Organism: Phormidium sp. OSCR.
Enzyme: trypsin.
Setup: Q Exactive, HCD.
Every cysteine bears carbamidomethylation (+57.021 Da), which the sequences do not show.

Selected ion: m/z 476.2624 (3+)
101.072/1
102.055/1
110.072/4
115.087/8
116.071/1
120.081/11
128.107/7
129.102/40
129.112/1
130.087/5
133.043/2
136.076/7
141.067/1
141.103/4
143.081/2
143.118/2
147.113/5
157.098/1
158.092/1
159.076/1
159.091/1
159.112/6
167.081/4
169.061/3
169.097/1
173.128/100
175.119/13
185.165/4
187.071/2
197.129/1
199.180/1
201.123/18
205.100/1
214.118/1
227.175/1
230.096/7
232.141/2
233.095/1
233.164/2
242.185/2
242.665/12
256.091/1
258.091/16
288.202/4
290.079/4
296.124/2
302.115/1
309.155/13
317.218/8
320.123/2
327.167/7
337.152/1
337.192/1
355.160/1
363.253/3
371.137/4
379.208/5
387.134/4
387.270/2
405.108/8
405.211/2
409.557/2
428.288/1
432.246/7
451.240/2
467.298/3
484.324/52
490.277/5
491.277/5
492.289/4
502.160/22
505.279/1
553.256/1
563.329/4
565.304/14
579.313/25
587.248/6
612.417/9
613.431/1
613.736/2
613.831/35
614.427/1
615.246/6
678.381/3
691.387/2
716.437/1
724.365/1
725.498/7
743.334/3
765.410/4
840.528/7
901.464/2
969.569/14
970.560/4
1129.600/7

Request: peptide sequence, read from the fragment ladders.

From precursor m/z 476.2624 and charge 3+, the neutral mass comes to 1425.765 Da.

y series, C-terminal residue first, counted from water plus a proton (19.018):
y1 175.119: +156.101 = R
y2 288.202: +113.083 = L/I
y3 387.270: +99.068 = V
y4 484.324: +97.054 = P
y5 612.417: +128.093 = K
y6 725.498: +113.081 = L/I
y7 840.528: +115.030 = D
y8 969.569: +129.041 = E
y9 1129.600: +160.031 = C(+57.02)
The whole peptide (MH+) lies 297.17 above the last y ion, matching an unread stretch

In the b series, reading runs from the N-terminus and begins at a proton (1.007):
b2 201.123: +200.116 = possibly L/I + S, or T + V
b? 587.248: +386.125 = an unread stretch

Given the precursor mass, the b ion at 201.123 and the y ion at 1129.600 break bonds that are 97.06 apart: P

So far the sequence reads {200.116}PCEDLKPVLR, with masses in place of the unread parts. Leu and Ile weigh the same, so both are written L.

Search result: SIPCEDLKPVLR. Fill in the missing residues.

SI weighs 200.116, for the gap of 200.116.
Whole peptide: calculated 1425.765 Da, measured 1425.765.

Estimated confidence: 0.99
Peak assignments: 102.055 (imm E), 129.112 (imm R), 133.043 (imm C(cam)), 158.092 (y1-NH3), 173.128 (a2), 175.119 (y1), 197.129 (PV internal), 201.123 (b2), 230.096 (PC-CO internal), 242.185 (LK internal), 242.665 (y4++), 258.091 (PC internal), 288.202 (y2), 290.079 (CE internal), 363.253 (y6++), 387.134 (PCE internal), 387.270 (y3), 405.108 (CED internal), 409.557 (y10+++), 467.298 (y4-NH3), 484.324 (y4), 502.160 (PCED internal), 565.304 (y9++), 587.248 (b5), 612.417 (y5), 613.831 (y10++), 615.246 (PCEDL internal), 725.498 (y6), 743.334 (PCEDLK internal), 840.528 (y7), 969.569 (y8), 1129.600 (y9)